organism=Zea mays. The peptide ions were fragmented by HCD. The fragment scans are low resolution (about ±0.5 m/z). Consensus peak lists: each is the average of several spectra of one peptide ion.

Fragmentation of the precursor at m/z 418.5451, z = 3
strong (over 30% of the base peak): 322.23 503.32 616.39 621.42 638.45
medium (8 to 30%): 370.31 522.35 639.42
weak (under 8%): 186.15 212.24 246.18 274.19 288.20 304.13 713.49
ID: HAMYLPHTAGR
Match probability: 90%
Modifications: none; Elemental formula: C55H84N18O14S; Monoisotopic mass: 1252.6135 Da; Share of listed intensity explained: 75%; Backbone bonds with an ion: 3 of 10; Stretches of unproven order: H1-Y4, H7-R11
Interpreted peaks: 322.23 = b3-H2O; 503.32 = b4; 616.39 = b5; 638.45 = y6; 639.42 = y6 13C; 713.49 = b6